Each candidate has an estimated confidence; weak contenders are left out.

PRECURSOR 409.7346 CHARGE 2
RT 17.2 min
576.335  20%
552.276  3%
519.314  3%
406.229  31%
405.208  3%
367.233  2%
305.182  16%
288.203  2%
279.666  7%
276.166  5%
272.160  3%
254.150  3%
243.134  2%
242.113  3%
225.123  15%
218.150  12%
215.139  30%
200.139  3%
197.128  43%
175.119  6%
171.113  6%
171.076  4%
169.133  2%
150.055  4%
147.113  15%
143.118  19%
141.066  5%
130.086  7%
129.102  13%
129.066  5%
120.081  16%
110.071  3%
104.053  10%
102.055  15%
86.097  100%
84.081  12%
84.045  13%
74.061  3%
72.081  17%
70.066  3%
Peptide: ELGLTSAK (99%)
Calculated mass: 817.4545 Da
Mass error: +0.1 ppm
Bonds covered: 6 of 7
Protein match: General L-amino acid-binding periplasmic protein (aapJ, B6EHS9)
Position in protein: 137-144
Taxon: Aliivibrio salmonicida
Measured neutral mass: 817.455 Da
Fragment matches: 74.061 (imm. T), 84.045 (imm. E-H2O), 84.081 (imm. K-NH3), 86.097 (imm. L/I), 102.055 (a1), 129.102 (y1-H2O), 130.086 (y1-NH3), 143.118 (LG-CO internal), 147.113 (y1), 171.113 (LG internal), 200.139 (y2-H2O), 215.139 (a2), 218.150 (y2), 225.123 (b2-H2O), 243.134 (b2), 272.160 (a3), 279.666 (y6-H2O++), 305.182 (y3), 406.229 (y4), 519.314 (y5), 576.335 (y6)

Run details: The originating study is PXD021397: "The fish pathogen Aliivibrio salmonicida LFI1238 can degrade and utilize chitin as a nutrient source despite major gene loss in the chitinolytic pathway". The sample analysed here came from Aliivibrio salmonicida LFI1238. Conditions of this sample: strain: LFI1238; medium: minimal medium with 1% beta-chitin as sole carbon source; time: mid-exponential phase. Proteins were subjected to digestion with trypsin. Tandem mass spectra were obtained on Q Exactive by means of HCD fragmentation.